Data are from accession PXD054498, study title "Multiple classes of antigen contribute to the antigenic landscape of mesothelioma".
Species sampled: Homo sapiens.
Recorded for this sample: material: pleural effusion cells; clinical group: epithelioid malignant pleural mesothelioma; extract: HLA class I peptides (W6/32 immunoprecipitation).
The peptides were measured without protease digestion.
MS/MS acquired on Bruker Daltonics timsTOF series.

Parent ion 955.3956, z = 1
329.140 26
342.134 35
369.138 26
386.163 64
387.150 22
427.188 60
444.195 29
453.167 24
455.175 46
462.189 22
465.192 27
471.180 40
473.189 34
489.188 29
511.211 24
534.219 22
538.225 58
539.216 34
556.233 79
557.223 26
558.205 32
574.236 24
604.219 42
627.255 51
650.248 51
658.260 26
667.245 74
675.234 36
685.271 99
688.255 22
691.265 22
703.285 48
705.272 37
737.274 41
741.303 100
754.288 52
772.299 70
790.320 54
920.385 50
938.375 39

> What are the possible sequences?
DVNGSTESF - 99%

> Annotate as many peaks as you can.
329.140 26 b3
342.134 35 ?
369.138 26 b4-17
386.163 64 b4
387.150 22 ?
427.188 60 ?
444.195 29 ?
453.167 24 ?
455.175 46 b5-18
462.189 22 ?
465.192 27 y4-18
471.180 40 ?
473.189 34 b5
489.188 29 ?
511.211 24 ?
534.219 22 ?
538.225 58 ?
539.216 34 ?
556.233 79 b6-18
557.223 26 b6-17
558.205 32 ?
574.236 24 b6
604.219 42 ?
627.255 51 y6
650.248 51 ?
658.260 26 ?
667.245 74 ?
675.234 36 ?
685.271 99 b7-18
688.255 22 ?
691.265 22 ?
703.285 48 b7
705.272 37 ?
737.274 41 ?
741.303 100 y7
754.288 52 ?
772.299 70 b8-18
790.320 54 b8
920.385 50 ?
938.375 39 precursor-17

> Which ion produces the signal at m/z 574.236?
m/z 574.236 is due to b6, that is, the first 6 residues (DVNGST), charge 1+.

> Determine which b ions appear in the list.
b3, b4, b5, b6, b7 and b8.

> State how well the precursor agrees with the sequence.
Against the calculated m/z of 955.4003, the error is -5.0 ppm.